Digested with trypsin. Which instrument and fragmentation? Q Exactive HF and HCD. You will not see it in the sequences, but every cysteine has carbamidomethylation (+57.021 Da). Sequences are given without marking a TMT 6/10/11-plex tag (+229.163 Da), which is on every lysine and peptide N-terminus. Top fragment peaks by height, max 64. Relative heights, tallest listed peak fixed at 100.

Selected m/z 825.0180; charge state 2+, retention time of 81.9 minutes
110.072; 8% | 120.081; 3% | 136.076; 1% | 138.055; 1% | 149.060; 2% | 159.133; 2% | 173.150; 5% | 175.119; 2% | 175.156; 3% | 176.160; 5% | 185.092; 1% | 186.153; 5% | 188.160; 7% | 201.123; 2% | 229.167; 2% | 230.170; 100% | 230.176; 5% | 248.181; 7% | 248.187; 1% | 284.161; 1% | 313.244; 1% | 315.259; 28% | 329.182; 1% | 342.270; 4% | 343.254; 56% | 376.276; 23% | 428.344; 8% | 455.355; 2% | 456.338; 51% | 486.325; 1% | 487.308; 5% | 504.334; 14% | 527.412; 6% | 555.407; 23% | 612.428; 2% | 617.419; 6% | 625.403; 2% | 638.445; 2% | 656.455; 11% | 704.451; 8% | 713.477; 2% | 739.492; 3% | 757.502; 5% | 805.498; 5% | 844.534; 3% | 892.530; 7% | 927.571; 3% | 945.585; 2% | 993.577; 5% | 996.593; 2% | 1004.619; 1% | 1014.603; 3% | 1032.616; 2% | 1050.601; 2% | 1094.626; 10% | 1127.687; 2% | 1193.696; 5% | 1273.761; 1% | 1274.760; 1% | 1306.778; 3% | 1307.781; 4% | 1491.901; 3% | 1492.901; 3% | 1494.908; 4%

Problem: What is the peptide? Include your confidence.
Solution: LLVTTSTSLQK
Probability: 99%
Close rivals: none

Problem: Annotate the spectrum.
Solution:
| m/z | ion |
|---|---|
| 201.12 | int. VT |
| 230.17 | cleaved tag |
| 315.26 | a1+ |
| 329.18 | int. SLQ |
| 343.25 | b1+ |
| 376.28 | y1+ |
| 428.34 | a2+ |
| 456.34 | b2+ |
| 486.33 | y2-H2O+ |
| 487.31 | y2-NH3+ |
| 504.33 | y2+ |
| 527.41 | a3+ |
| 555.41 | b3+ |
| 617.42 | y3+ |
| 638.45 | b4-H2O+ |
| 656.46 | b4+ |
| 704.45 | y4+ |
| 739.49 | b5-H2O+ |
| 757.50 | b5+ |
| 805.50 | y5+ |
| 844.53 | b6+ |
| 892.53 | y6+ |
| 927.57 | b7-H2O+ |
| 945.59 | b7+ |
| 993.58 | y7+ |
| 1004.62 | a8+ |
| 1014.60 | b8-H2O+ |
| 1032.62 | b8+ |
| 1094.63 | y8+ |
| 1127.69 | b9-H2O+ |
| 1193.70 | y9+ |
| 1273.76 | b10+ |
| 1274.76 | b10+ isotope |
| 1306.78 | y10+ |
| 1307.78 | y10+ isotope |

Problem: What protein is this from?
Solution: Huntingtin-interacting protein 1-related protein (HIP1R, O75146), residues 836 to 846.

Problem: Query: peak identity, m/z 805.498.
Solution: Assignment for m/z 805.498: y5+, i.e. the last 5 residues (TSLQK), charge 1+.

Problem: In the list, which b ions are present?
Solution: b1, b2, b3, b4, b5, b6, b7, b8 and b10.

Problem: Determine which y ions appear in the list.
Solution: y1, y2, y3, y4, y5, y6, y7, y8, y9 and y10.